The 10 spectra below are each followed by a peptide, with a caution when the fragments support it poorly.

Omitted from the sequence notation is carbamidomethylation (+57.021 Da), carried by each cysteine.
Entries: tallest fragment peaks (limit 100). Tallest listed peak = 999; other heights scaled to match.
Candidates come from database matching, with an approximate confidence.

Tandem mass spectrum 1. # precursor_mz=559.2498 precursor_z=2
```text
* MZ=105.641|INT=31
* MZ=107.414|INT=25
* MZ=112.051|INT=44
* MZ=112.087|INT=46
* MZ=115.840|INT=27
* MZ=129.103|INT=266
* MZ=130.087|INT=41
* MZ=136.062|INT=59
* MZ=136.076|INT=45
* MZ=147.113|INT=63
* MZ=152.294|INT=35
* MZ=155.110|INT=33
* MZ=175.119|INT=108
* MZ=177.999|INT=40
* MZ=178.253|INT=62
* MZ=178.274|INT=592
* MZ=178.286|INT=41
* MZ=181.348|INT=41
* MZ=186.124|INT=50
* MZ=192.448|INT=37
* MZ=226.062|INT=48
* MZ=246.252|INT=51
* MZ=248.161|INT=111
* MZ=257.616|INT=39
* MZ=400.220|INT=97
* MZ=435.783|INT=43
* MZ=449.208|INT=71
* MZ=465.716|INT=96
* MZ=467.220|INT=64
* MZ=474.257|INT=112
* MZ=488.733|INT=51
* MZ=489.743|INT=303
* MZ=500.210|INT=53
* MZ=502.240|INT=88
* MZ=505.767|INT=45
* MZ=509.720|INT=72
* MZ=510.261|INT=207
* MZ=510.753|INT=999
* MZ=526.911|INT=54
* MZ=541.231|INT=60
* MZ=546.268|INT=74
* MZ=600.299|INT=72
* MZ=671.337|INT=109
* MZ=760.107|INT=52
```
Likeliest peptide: YGKAGS[+79.9663]PETK
Posterior probability: 0.99
Other candidates: none close
Molecular formula: C45H73N12O19P
Monoisotopic mass: 1116.4853 Da
Explained intensity: 27%
Bonds covered: 4 of 9
Annotated peaks: 129.103 (y1-H2O), 130.087 (y1-NH3), 136.076 (immonium Y), 147.113 (y1), 248.161 (y2), 400.220 (y8-H3PO4 2+), 449.208 (y8 2+), 474.257 (y4), 510.261 (p-H3PO4 2+), 546.268 (b6-H3PO4), 600.299 (y6-H3PO4), 671.337 (y7-H3PO4)

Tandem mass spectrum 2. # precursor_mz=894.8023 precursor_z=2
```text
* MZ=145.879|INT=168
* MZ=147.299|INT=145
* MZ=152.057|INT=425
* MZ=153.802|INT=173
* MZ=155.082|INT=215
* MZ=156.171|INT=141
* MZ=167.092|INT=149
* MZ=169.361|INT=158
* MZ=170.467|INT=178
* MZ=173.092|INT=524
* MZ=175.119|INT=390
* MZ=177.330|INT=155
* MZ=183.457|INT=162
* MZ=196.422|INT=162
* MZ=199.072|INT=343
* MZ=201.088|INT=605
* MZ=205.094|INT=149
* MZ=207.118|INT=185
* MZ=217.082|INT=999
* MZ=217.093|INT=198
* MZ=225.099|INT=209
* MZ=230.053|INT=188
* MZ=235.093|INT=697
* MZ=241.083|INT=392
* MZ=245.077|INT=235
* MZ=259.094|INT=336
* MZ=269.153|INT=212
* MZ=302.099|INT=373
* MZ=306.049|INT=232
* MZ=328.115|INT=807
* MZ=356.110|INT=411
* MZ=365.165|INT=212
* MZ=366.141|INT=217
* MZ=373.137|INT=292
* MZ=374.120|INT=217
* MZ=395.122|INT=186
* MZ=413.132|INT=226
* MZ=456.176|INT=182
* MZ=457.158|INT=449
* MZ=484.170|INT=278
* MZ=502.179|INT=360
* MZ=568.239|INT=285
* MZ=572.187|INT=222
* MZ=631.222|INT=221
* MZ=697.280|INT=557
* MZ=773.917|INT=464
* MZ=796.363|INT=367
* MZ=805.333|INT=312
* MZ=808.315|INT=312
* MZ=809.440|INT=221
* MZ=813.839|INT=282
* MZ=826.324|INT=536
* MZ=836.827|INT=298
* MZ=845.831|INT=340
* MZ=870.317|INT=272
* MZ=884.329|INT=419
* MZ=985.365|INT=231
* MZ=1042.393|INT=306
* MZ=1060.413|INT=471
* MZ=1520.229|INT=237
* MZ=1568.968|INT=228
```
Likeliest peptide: no confident match

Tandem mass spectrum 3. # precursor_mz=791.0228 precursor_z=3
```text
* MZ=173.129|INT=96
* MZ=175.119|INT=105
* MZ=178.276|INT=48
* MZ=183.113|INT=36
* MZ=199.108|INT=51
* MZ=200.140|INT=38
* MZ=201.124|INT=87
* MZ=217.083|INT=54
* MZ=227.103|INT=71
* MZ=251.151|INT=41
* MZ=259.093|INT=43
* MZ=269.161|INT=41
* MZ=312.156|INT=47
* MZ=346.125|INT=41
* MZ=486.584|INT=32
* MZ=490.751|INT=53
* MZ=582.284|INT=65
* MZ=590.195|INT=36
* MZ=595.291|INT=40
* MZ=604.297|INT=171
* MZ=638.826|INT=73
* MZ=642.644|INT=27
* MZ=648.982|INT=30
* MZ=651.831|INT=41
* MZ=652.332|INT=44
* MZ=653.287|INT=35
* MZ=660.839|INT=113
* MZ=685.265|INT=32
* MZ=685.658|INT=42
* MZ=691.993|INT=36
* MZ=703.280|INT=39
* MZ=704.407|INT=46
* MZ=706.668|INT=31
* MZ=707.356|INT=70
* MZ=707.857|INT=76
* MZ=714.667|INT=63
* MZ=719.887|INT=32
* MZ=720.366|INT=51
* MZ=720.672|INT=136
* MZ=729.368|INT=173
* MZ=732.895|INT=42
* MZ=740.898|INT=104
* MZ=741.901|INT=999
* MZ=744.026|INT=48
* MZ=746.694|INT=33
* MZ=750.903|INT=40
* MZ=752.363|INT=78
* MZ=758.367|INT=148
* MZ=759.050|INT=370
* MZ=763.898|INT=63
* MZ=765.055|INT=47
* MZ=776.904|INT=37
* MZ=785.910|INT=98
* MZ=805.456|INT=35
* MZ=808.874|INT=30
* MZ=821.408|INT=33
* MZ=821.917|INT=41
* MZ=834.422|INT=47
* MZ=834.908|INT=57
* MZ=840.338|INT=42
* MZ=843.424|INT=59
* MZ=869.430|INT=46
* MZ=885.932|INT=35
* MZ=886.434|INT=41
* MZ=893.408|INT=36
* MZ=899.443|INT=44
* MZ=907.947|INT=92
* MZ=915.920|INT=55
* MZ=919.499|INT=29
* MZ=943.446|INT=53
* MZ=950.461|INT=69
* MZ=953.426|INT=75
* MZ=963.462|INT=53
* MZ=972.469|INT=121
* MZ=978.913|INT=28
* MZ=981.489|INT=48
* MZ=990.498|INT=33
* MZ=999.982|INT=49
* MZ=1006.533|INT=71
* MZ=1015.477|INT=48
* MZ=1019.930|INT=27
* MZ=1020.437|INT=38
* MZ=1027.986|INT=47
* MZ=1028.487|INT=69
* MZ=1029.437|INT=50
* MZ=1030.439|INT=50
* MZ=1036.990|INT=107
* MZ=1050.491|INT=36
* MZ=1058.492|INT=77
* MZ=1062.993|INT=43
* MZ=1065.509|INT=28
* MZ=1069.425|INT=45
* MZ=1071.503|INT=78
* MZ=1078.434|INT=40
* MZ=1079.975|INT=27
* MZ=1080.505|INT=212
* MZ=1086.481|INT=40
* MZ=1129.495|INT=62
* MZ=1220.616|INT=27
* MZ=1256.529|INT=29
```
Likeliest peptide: ISEEEDLHLGT[+79.9663]SFSAETNRR
Posterior probability: 0.50
Other candidates: ISEEEDLHLGTS[+79.9663]FSAETNRR (prob. 0.40); ISEEEDLHLGTSFSAET[+79.9663]NRR (prob. 0.05)
Annotated peaks for the first candidate: 173.129 (a2), 175.119 (y1), 183.113 (b2-H2O), 201.124 (b2), 312.156 (b3-H2O), 346.125 (int. SEE), 490.751 (y8 2+), 604.297 (y11-H3PO4 2+), 653.287 (y11 2+), 660.839 (y12-H3PO4 2+), 685.265 (b6-H2O), 703.280 (b6), 729.368 (y6-NH3), 758.367 (p-H3PO4 3+), 785.910 (y14-H3PO4 2+), 834.908 (y14 2+), 843.424 (y15-H3PO4 2+), 907.947 (y16-H3PO4 2+), 953.426 (b8), 963.462 (y8-NH3), 972.469 (y17-H3PO4 2+), 1036.990 (y18-H3PO4 2+), 1050.491 (y9-NH3), 1080.505 (y19-H3PO4 2+), 1129.495 (y19 2+)

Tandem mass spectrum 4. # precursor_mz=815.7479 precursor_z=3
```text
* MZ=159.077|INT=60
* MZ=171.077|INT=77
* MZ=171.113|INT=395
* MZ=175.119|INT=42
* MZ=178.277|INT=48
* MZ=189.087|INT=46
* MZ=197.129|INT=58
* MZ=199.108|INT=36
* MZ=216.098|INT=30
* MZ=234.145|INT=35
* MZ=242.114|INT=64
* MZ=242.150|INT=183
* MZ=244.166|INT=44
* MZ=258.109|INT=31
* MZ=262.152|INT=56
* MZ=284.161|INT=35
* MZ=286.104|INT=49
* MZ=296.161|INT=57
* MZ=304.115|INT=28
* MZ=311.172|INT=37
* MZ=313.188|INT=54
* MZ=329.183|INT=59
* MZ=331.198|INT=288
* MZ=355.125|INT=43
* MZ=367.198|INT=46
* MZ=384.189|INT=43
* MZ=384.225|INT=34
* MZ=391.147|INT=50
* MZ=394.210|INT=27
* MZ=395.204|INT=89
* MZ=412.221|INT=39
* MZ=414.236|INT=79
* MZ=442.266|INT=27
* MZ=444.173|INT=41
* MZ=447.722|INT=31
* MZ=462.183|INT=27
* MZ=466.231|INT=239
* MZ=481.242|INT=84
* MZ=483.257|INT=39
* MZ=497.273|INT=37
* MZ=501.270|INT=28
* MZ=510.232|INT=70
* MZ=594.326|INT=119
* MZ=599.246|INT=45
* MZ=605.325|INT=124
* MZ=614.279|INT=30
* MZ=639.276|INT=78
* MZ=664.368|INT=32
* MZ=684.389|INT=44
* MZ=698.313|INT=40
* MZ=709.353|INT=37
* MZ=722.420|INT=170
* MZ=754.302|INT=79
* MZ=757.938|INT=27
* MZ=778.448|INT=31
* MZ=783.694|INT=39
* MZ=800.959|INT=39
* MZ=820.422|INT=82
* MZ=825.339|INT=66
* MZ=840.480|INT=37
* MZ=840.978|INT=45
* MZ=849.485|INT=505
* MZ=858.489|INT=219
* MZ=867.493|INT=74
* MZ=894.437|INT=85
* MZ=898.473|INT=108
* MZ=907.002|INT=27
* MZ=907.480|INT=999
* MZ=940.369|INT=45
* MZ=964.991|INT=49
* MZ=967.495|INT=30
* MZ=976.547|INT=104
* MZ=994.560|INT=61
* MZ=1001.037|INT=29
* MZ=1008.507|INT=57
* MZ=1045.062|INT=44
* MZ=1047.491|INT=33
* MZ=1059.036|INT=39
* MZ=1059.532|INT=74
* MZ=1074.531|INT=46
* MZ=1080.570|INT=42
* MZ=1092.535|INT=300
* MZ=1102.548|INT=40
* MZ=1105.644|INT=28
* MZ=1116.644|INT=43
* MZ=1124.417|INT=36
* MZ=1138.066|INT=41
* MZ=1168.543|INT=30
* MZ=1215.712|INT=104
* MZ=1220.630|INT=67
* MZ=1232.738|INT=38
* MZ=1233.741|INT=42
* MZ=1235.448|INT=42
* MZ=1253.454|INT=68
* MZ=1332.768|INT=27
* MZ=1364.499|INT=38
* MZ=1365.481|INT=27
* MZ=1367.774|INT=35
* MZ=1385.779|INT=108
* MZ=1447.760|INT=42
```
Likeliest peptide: GIASTSDPPTANIKPTPVVST[+79.9663]PSK
Posterior probability: 0.80
Other candidates: GIASTSDPPTANIKPTPVVS[+79.9663]TPSK (prob. 0.15)
Annotated peaks for the first candidate: 159.077 (int. AS), 171.077 (int. ST-H2O), 171.113 (b2), 189.087 (int. ST), 197.129 (int. PV), 199.108 (int. PT), 234.145 (y2), 242.150 (b3), 286.104 (int. TSD-H2O), 296.161 (int. PPT), 304.115 (int. TSD), 311.172 (b4-H2O), 313.188 (y3-H2O), 329.183 (b4), 331.198 (y3), 367.198 (int. PPTA), 384.189 (int. PTAN), 391.147 (int. STSD), 412.221 (b5-H2O), 414.236 (y4-H3PO4), 447.722 (y8 2+), 481.242 (int. PPTAN), 497.273 (int. PTANI), 501.270 (y5-H3PO4), 594.326 (int. PPTANI), 599.246 (y5), 614.279 (b7-H2O), 698.313 (y6), 858.489 (y17-H3PO4 2+), 894.437 (y8), 898.473 (y17-H2O 2+), 907.480 (y17 2+), 964.991 (y18 2+), 994.560 (y10-H3PO4), 1008.507 (y19 2+), 1059.036 (y20 2+), 1059.532 (y20 2+ 13C), 1074.531 (y10-H2O), 1092.535 (y10), 1102.548 (y21 2+), 1138.066 (y22 2+), 1220.630 (y11), 1447.760 (y13)

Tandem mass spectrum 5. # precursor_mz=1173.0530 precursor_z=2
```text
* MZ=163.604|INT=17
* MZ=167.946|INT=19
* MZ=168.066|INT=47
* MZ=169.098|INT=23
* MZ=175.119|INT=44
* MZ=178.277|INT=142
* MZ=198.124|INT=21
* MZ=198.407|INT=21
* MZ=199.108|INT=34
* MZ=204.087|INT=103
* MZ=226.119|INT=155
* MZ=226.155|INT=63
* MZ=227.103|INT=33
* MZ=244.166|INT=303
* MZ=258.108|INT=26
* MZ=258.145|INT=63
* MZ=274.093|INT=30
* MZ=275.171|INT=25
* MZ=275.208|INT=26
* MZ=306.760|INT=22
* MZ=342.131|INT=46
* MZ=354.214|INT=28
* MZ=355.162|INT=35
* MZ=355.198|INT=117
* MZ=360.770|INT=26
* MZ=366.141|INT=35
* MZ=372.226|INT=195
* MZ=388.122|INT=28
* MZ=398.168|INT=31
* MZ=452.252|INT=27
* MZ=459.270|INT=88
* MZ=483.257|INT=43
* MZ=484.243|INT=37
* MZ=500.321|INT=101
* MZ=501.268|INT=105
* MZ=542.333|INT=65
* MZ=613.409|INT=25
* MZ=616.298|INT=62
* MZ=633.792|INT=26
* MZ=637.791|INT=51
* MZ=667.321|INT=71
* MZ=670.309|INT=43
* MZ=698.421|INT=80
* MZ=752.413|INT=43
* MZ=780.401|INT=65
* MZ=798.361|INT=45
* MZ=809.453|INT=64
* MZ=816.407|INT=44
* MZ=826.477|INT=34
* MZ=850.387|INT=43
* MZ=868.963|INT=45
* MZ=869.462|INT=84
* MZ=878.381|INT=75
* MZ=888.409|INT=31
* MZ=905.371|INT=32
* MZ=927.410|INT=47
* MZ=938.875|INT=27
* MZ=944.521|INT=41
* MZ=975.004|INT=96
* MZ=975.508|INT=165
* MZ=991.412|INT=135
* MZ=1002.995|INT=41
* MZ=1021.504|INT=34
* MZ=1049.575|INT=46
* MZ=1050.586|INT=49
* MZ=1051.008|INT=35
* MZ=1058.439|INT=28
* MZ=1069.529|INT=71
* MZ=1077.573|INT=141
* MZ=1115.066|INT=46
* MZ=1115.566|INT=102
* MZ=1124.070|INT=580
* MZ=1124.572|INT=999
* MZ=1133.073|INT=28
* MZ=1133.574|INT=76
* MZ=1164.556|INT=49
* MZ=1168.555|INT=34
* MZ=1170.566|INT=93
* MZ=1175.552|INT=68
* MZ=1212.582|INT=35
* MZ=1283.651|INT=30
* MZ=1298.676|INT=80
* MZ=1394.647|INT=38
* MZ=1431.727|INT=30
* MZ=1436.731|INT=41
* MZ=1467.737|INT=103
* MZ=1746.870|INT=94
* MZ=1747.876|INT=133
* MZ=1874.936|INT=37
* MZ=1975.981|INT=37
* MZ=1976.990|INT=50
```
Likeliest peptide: ASAS[+79.9663]PDRIPSLPQETVDQEPK
Posterior probability: 0.75
Other candidates: AS[+79.9663]ASPDRIPSLPQETVDQEPK (prob. 0.25)
Annotated peaks for the first candidate: 226.155 (y2-H2O), 244.166 (y2), 355.162 (int. PQE), 355.198 (y3-H2O), 483.257 (y4-H2O), 484.243 (y4-NH3), 501.268 (y4), 616.298 (y5), 667.321 (b7-H3PO4), 670.309 (int. PQETVD), 780.401 (b8-H3PO4), 816.407 (y7), 850.387 (a8), 868.963 (y15 2+), 869.462 (y15 2+ 13C), 878.381 (b8), 975.004 (y17 2+), 975.508 (y17 2+ 13C), 1051.008 (b20-H3PO4 2+), 1077.573 (b11-H3PO4), 1124.070 (p-H3PO4 2+), 1124.572 (p-H3PO4 2+ 13C), 1170.566 (y10), 1175.552 (b11), 1283.651 (y11), 1431.727 (b14-H3PO4), 1467.737 (y13), 1746.870 (b17-H3PO4), 1747.876 (b17-H3PO4 13C), 1874.936 (b18-H3PO4)

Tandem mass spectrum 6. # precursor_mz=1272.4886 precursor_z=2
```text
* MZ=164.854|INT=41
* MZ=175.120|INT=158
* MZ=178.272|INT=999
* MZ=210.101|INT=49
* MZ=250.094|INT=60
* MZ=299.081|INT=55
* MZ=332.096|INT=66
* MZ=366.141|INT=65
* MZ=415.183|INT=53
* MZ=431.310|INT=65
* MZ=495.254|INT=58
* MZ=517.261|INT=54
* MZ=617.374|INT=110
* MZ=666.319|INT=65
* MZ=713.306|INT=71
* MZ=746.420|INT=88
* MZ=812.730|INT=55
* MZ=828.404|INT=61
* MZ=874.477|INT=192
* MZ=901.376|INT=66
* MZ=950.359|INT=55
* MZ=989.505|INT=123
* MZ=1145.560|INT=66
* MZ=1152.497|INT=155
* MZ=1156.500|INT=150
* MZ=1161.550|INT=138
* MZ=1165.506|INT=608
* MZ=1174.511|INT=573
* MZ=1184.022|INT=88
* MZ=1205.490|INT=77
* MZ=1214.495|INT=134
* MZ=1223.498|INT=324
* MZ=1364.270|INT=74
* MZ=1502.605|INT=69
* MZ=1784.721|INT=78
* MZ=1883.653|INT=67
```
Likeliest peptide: unknown

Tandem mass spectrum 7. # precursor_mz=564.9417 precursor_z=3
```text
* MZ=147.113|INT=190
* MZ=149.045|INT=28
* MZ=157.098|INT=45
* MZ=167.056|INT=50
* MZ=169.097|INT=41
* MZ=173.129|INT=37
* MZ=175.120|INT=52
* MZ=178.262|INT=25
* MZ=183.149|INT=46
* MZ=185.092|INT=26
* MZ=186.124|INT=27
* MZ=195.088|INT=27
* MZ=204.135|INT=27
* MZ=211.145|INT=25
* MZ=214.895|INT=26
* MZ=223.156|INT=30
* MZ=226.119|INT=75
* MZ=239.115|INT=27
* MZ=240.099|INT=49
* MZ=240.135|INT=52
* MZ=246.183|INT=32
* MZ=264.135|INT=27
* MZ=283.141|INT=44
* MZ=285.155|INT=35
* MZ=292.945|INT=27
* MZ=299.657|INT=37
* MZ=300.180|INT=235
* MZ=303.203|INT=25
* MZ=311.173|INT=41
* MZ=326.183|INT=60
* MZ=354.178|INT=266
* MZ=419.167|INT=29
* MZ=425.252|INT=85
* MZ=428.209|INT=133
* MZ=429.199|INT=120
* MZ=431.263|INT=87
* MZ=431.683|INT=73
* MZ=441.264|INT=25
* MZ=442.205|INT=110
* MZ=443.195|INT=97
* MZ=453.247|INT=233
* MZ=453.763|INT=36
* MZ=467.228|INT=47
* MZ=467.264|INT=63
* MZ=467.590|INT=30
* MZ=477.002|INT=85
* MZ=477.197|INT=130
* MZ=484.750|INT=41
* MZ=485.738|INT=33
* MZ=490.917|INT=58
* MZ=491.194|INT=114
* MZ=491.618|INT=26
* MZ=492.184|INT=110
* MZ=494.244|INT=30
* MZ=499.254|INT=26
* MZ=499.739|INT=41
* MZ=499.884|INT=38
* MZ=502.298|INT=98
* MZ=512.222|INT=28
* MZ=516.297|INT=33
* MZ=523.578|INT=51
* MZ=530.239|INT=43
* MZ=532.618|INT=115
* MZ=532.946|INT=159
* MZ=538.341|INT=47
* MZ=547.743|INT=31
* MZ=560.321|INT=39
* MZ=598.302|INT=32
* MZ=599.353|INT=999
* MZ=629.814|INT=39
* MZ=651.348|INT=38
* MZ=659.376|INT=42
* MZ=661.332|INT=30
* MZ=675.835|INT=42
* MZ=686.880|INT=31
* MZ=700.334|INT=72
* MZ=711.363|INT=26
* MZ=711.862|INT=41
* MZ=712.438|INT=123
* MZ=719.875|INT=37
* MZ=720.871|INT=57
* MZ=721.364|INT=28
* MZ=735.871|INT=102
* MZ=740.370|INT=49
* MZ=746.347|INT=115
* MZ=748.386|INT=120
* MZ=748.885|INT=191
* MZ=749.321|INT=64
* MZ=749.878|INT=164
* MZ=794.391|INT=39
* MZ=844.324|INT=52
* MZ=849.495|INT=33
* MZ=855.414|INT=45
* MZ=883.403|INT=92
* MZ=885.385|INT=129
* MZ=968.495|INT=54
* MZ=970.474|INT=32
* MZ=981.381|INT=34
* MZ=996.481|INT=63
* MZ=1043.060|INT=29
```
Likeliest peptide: S[+79.9663]NFETKHGIPLQGGK
Posterior probability: 0.60
Other candidates: SNFET[+79.9663]KHGIPLQGGK (prob. 0.25)
Annotated peaks for the first candidate: 147.113 (y1), 186.124 (y2-H2O), 204.135 (y2), 300.180 (y6 2+), 442.205 (b8-H3PO4 2+), 453.247 (int. PLQGG), 453.763 (y9 2+), 491.194 (b8 2+), 502.298 (y5), 547.743 (b9 2+), 599.353 (y6), 712.438 (y7), 883.403 (b8-H3PO4), 981.381 (b8)

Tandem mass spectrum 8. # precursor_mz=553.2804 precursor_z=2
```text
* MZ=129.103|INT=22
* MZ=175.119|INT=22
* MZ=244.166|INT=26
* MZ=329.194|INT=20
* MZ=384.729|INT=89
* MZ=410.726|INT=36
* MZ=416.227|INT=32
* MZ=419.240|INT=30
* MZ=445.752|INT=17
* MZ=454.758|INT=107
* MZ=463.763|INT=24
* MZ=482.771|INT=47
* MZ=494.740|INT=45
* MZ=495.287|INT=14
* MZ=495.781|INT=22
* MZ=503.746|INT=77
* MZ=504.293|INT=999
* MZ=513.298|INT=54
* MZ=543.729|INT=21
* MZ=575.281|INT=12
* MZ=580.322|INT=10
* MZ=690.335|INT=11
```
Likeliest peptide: unassigned

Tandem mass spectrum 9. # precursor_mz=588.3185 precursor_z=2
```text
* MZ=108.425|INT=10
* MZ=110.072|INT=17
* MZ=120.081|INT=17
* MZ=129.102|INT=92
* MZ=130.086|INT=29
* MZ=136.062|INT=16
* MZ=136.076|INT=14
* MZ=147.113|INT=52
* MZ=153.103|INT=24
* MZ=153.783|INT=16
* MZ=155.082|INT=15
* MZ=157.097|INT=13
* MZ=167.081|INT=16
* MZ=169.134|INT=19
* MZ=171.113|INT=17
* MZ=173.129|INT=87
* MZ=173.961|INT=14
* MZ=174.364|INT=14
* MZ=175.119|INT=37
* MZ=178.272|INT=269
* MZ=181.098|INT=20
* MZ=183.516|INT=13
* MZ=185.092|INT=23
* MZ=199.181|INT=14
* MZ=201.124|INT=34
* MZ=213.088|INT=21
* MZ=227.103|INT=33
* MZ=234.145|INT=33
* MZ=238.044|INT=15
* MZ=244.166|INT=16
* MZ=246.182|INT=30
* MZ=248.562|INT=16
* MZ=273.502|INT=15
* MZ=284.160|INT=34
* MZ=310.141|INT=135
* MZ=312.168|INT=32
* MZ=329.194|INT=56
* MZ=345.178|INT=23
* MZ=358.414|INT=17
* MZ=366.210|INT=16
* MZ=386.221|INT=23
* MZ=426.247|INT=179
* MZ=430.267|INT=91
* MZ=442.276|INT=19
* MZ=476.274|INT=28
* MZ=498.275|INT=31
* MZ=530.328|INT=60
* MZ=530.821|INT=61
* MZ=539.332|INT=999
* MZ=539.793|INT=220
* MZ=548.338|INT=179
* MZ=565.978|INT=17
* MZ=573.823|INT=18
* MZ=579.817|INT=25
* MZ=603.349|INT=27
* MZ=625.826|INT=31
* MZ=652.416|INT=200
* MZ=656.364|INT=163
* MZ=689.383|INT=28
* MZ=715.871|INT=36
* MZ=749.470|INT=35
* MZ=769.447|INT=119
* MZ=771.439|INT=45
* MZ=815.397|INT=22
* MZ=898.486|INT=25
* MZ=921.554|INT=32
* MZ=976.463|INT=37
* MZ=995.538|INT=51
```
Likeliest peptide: RSLS[+79.9663]PILPGR
Posterior probability: 0.95
Other candidates: none close
Molecular formula: C48H87N16O16P
Monoisotopic mass: 1174.6224 Da
Explained intensity: 39%
Bonds covered: 4 of 9
Annotated peaks: 175.119 (y1), 312.168 (y3-NH3), 329.194 (y3), 426.247 (b4-H3PO4), 442.276 (y4), 539.332 (p-H3PO4 2+), 579.817 (p-NH3 2+), 652.416 (y6), 749.470 (b7-H3PO4), 921.554 (y9-H3PO4)

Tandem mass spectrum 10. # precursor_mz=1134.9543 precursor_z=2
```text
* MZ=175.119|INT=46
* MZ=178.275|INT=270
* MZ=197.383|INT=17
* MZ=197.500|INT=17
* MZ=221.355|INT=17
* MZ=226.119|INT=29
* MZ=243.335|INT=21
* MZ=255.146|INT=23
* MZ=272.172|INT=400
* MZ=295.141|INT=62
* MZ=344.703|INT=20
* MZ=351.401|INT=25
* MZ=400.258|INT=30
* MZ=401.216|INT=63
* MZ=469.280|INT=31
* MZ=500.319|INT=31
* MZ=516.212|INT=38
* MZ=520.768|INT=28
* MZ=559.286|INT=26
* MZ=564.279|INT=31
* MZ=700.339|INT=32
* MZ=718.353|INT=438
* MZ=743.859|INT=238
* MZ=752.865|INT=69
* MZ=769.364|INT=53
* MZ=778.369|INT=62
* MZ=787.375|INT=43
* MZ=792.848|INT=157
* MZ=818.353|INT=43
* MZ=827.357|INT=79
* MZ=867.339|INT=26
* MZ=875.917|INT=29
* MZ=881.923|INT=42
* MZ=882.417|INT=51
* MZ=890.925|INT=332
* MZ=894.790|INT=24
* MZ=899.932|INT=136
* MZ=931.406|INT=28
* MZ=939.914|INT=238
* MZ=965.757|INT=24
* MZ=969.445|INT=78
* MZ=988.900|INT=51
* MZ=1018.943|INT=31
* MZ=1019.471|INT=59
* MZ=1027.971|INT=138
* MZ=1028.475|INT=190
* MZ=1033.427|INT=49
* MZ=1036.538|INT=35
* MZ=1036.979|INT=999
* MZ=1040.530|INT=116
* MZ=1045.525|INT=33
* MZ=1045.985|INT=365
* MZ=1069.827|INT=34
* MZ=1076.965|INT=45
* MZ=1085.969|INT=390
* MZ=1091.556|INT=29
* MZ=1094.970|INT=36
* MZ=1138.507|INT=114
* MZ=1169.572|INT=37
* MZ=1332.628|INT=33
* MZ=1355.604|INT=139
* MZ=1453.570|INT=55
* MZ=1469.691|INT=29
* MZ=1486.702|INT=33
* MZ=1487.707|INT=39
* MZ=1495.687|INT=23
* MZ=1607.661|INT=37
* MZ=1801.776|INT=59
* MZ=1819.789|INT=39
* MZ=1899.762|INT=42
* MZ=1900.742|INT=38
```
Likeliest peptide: YEPQS[+79.9663]PGYEPRS[+79.9663]PGYEPR
Posterior probability: 0.99
Other candidates: none close
Molecular formula: C94H135N25O37P2
Monoisotopic mass: 2267.8926 Da
Explained intensity: 43%
Bonds covered: 8 of 17
Annotated peaks: 175.119 (y1), 226.119 (int. PQ), 255.146 (y2-NH3), 272.172 (y2), 401.216 (y3), 520.768 (y9-H3PO4 2+), 564.279 (y4), 700.339 (y6-H2O), 718.353 (y6), 743.859 (y13-H3PO4 2+), 787.375 (y7-H3PO4), 792.848 (y13 2+), 827.357 (y14-H3PO4 2+), 867.339 (y7-H2O), 939.914 (y16-H3PO4 2+), 988.900 (y16 2+), 1033.427 (b9-H3PO4), 1040.530 (y9-H3PO4), 1085.969 (p-H3PO4 2+), 1138.507 (y9), 1169.572 (y10-H3PO4), 1332.628 (y11-H3PO4), 1453.570 (b12-H3PO4), 1486.702 (y13-H3PO4), 1487.707 (y13-H3PO4 13C), 1607.661 (b14-H3PO4), 1899.762 (b16-H3PO4), 1900.742 (b16-H3PO4 13C)

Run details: Organisms in this study: Saccharomyces cerevisiae and Homo sapiens. The experiment used Orbitrap Fusion Lumos as its mass spectrometer.